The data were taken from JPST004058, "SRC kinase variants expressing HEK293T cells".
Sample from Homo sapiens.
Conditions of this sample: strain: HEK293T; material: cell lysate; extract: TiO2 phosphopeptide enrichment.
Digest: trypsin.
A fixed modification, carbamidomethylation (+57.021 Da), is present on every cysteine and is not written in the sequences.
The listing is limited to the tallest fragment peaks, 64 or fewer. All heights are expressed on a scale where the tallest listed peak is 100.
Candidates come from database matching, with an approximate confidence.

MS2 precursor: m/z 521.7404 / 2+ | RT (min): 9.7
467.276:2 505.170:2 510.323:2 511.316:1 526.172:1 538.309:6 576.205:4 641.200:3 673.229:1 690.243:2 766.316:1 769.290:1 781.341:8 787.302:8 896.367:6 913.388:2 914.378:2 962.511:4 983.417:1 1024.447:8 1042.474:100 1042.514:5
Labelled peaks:
  467.276 b4
  505.170 y3
  526.172 int. PNAY(ph)
  538.309 b5
  576.205 y4
  641.200 int. PNAY(ph)D
  673.229 y5-NH3
  690.243 y5
  769.290 y6-H2O
  781.341 b6
  787.302 y6
  896.367 b7
  1042.474 prec
Best hit: RVPNAY(ph)DK, secure
PTMs: phosphorylation on Y6; Calculated mass: 1041.4645 Da; Explained intensity: 84%; Cleavages seen: 6 of 7; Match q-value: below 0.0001; Measured neutral mass: 1041.466 Da